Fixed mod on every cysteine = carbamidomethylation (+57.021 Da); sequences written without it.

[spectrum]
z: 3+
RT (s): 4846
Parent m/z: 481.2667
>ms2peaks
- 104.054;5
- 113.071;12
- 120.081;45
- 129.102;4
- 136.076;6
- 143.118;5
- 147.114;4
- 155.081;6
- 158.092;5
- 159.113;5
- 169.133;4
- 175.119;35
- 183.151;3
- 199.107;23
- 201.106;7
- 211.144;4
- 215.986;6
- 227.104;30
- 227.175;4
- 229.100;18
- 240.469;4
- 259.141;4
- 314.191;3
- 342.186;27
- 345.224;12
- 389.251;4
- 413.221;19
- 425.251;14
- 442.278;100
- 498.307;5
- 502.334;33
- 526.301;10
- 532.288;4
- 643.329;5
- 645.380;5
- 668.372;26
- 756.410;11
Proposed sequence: IPMIAFTPEPGIR, leaning, 75% or IPMLAFTPEPGIR, doubtful, 25%
The sequence fits with Ile and with Leu.
Peak assignments (first sequence):
* 104.054 = imm(M)
* 120.081 = imm(F)
* 155.081 = int PG
* 158.092 = y1-NH3
* 175.119 = y1
* 183.151 = a2
* 199.107 = int TP
* 201.106 = int PM-CO
* 211.144 = b2
* 227.104 = int PE
* 229.100 = int PM
* 314.191 = a3
* 342.186 = b3
* 345.224 = y3
* 413.221 = int PMIA
* 425.251 = y4-NH3
* 442.278 = y4
* 498.307 = a5
* 526.301 = b5
* 668.372 = y6
* 756.410 = b7-H2O

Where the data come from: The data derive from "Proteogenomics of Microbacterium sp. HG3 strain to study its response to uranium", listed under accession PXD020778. Sample source (organism): Microbacterium sp. Recorded for this sample: strain: HG3. Digestion was done with trypsin. MS used: Q Exactive HF.